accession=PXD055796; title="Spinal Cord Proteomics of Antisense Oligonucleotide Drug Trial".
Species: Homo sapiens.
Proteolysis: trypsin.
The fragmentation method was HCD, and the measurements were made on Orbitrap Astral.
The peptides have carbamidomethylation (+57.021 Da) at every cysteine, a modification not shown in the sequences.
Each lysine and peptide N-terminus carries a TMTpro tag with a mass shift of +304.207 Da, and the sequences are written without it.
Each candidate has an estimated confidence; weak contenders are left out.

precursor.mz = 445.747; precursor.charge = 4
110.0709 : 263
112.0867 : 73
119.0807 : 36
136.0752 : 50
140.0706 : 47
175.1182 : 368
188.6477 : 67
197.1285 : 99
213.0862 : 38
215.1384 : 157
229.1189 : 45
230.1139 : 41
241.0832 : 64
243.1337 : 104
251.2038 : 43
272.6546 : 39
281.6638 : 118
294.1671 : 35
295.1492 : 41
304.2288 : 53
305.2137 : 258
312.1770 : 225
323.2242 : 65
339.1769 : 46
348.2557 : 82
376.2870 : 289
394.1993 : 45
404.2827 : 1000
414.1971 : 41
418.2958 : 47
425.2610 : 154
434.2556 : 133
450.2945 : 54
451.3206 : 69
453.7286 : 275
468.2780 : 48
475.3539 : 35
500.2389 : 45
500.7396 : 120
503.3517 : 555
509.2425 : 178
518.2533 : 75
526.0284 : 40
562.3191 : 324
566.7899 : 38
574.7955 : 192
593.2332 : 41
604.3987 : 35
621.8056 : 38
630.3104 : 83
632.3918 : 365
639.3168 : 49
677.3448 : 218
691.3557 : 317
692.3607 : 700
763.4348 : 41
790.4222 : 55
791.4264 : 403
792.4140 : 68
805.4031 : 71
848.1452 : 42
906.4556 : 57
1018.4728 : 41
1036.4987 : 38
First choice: VVELETQDHIHR
Confidence: 99%
Lower-ranked matches: -
Monoisotopic mass: 1778.9600 Da
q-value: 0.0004
Protein: EVI5-like protein (EVI5L, Q96CN4)
Position in protein: 583-594
Taxon: Homo sapiens
Observed mass: 1778.959 Da
Fragment ions: {"y(1)": 175.1182, "y(2)": 312.1770, "y(3)": 425.2610, "y(4)": 562.3191, "y(4)++": 281.6638, "y(5)": 677.3448, "y(5)++": 339.1769, "y(6)": 805.4031, "y(7)": 906.4556, "y(7)++": 453.7286, "y(8)++": 518.2533, "y(9)++": 574.7955, "y(10)++": 639.3168, "b(1)": 404.2827, "b(2)": 503.3517, "b(3)": 632.3918, "y(2)-H2O": 294.1671, "y(2)-NH3": 295.1492, "y(6)-H2O++": 394.1993, "y(8)-NH3": 1018.4728, "y(8)-H2O++": 509.2425, "y(10)-H2O++": 630.3104, "a(1)": 376.2870, "a(2)": 475.3539, "a(3)": 604.3987, "int(EL-CO)": 215.1384, "int(VE)": 229.1189, "int(TQ)": 230.1139, "int(EL)": 243.1337, "immonium H": 110.0709, "immonium R-NH3": 112.0867, "whole tag": 305.2137}